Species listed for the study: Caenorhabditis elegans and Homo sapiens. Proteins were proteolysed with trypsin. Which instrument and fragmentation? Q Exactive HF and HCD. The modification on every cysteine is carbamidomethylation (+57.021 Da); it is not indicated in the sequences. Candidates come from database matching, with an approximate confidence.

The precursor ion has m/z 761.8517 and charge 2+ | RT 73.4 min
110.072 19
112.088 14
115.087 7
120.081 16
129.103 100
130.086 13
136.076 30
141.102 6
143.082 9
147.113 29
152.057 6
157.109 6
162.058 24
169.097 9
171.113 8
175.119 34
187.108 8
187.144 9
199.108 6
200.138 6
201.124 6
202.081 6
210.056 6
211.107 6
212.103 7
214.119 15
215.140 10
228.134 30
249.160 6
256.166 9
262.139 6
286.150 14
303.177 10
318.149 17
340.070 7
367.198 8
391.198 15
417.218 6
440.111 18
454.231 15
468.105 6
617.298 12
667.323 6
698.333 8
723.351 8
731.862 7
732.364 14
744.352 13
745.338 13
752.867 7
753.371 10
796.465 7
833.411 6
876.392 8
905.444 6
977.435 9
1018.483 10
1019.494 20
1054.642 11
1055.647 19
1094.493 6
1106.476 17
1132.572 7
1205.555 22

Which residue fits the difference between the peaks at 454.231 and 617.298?
The gap is 163.067, which matches tyrosine (Y), residue mass 163.063.

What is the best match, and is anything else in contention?
* (+42.01)-M(+15.99)KVETCVYSGYK (0.99)

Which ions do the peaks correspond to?
y1-H2O	129.103
Y immonium	136.076
y1	147.113
a1	162.058
y10	1205.555
y9	1106.476
b2	318.149
y4	454.231
y1-NH3	130.086
y5	617.298
y8	977.435
y7	876.392
y3	367.198
b3	417.218
y11²⁺	667.323